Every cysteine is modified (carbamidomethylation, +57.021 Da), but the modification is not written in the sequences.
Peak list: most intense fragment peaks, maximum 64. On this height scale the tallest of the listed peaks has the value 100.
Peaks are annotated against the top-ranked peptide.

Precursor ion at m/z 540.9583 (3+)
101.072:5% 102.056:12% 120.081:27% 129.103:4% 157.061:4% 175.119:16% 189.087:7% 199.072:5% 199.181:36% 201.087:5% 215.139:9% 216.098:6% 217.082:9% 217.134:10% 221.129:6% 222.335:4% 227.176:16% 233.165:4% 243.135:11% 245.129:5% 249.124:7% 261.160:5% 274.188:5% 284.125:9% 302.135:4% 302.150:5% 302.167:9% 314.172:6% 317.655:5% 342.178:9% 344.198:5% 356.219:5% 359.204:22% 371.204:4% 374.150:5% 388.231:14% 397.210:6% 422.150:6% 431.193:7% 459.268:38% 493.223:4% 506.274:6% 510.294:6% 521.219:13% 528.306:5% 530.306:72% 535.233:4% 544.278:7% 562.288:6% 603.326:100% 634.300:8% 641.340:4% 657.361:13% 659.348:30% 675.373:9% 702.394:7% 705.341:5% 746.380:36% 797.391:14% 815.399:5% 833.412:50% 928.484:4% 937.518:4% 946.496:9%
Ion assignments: 175.119 -> y1 | 274.188 -> y2 | 388.231 -> y3 | 459.268 -> y4 | 530.306 -> y5 | 659.348 -> y6 | 746.380 -> y7 | 833.412 -> y8 | 946.496 -> y9 | 227.176 -> b2 | 356.219 -> b3 | 528.306 -> b5 | 675.373 -> b6 | 371.204 -> y3-NH3 | 641.340 -> y6-H2O | 815.399 -> y8-H2O | 928.484 -> y9-H2O | 510.294 -> b5-H2O | 657.361 -> b6-H2O | 199.181 -> a2 | 189.087 -> int(SE-CO) | 199.072 -> int(SE-H2O) | 201.087 -> int(EA) | 215.139 -> int(LE-CO) | 217.082 -> int(SE) | 221.129 -> int(TF-CO) | 233.165 -> int(FL-CO) | 243.135 -> int(LE) | 249.124 -> int(TF) | 261.160 -> int(FL) | 284.125 -> int(EAT-H2O) | 302.135 -> int(EAT) | 314.172 -> int(LEA) | 102.056 -> imm. E | 120.081 -> imm. F
Rank 1: LLEATFLSSEAANVR 99%
Calculated monoisotopic mass: 1619.8519 Da; Neutral mass: 1619.853 Da; Order not shown by the fragments: A4-T5

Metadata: Sample organism: Homo sapiens. Experimental condition: material: bladder tissue; method: LC-MS/MS, Q Exactive HF. The protease here was trypsin. Fragmentation method: HCD.